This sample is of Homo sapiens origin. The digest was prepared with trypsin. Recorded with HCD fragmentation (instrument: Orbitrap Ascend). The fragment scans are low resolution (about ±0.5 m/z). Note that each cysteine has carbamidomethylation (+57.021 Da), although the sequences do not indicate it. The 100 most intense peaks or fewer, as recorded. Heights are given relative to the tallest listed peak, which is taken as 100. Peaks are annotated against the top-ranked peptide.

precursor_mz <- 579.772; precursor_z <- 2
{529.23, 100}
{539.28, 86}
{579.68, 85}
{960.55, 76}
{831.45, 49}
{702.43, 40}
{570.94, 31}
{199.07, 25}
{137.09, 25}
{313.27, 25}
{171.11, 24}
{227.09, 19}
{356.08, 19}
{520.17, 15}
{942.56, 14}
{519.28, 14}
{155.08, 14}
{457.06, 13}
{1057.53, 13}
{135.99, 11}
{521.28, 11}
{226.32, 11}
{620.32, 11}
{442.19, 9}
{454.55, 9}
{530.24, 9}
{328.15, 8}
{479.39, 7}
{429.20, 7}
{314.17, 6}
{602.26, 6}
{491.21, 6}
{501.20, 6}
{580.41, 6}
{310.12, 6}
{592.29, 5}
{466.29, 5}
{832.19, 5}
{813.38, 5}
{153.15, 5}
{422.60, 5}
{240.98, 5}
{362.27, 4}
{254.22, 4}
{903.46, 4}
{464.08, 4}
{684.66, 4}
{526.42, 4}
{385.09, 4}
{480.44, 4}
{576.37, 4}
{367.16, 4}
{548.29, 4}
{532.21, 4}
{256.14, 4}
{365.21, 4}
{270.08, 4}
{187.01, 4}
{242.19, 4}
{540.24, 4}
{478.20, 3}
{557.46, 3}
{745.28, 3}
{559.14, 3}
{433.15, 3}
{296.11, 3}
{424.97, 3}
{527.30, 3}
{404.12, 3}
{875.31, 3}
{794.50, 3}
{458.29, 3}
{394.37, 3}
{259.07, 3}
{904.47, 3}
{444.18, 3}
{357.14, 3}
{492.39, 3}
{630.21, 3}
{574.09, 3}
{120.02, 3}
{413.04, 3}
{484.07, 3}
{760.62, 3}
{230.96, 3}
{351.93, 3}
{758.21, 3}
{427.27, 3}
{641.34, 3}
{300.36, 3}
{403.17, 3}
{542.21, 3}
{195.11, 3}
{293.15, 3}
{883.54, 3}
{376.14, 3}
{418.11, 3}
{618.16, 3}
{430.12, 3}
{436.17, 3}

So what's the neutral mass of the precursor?
Taking the proton mass 1.00728 off the m/z and then multiplying by 2 gives 1157.529 Da.

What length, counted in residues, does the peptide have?
Its length is 10 residues.

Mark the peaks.
155.08: y1, 226.32: y2, 313.27: y3, 442.19: y4, 539.28: y5, 702.43: y6, 831.45: y7, 960.55: y8, 1057.53: y9, 529.23: y9 2+, 199.07: b2, 328.15: b3, 457.06: b4, 620.32: b5, 137.09: y1-H2O, 813.38: y7-H2O, 942.56: y8-H2O, 310.12: b3-H2O, 602.26: b5-H2O, 171.11: a2, 429.20: a4, 570.94: p-H2O 2+, 135.99: Imm-Y, 540.24: y5 iso1

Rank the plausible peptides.
TPEEYPESAK(+8)
Confidence in the match: confident

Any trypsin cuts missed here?
No site was missed.

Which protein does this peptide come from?
N(G),N(G)-dimethylarginine dimethylaminohydrolase 1 (DDAH1, O94760), residues 238 to 247.

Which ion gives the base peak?
m/z 529.23 is due to y9 2+, that is, the last 9 residues (PEEYPESAK), charge 2+.